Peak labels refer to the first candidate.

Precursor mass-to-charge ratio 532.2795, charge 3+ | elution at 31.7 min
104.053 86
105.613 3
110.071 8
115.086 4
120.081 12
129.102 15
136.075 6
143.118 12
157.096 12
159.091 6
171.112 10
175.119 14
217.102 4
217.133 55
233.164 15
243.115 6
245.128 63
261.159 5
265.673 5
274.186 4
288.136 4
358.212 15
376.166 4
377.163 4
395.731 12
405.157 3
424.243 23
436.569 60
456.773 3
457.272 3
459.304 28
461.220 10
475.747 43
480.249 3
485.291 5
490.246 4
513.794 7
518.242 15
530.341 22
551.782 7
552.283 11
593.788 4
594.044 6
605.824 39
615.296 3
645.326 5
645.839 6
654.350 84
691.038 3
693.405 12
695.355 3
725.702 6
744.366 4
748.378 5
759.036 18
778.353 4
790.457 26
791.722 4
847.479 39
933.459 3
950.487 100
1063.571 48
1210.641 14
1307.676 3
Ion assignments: y9 950.487 | imm. M 104.053 | y12++ 654.350 | int PF 245.128 | y12+++ 436.569 | int PF-CO 217.133 | y10 1063.571 | y9++ 475.747 | y8 847.479 | y11++ 605.824 | y4 459.304 | y7 790.457 | y8++ 424.243 | y5 530.341 | a2 129.102 | int PFICG 518.242 | int FI-CO 233.164 | int PFI 358.212 | y11 1210.641 | y1 175.119 | b2 157.096 | y6 693.405 | imm. F 120.081 | y7++ 395.731 | int PFIC 461.220 | imm. Y 136.075 | y12-NH3++ 645.839 | y5++ 265.673 | y14++ 748.378 | int FI 261.159 | int MPF 376.166 | int IC 217.102 | b3 288.136 | y2 274.186 | int PFICGP 615.296 | y9-NH3 933.459 | y13+++ 480.249
Sequence: VGMPFICGPYAGKVR
How sure: 99%
Other contenders: nothing close
Monoisotopic mass: 1593.8160 Da
Precursor error: +0.4 ppm
Share of listed intensity explained: 85%
Cleavages seen: 13 of 14
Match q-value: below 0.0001
Source protein: Translation initiation factor IF-2 (infB, B2UQQ3)
Precursor neutral mass: 1593.817 Da
Order not shown by the fragments: G12-K13

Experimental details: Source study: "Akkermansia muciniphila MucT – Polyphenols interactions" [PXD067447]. The sample analysed here came from Akkermansia muciniphila ATCC BAA-835. The sample: strain: MucT (ATCC BAA-835); material: cells; medium: basal medium; treatment: vehicle control; time: 21 h. Proteins were digested with trypsin. Mass spectrometer Orbitrap Exploris 480, fragmentation HCD.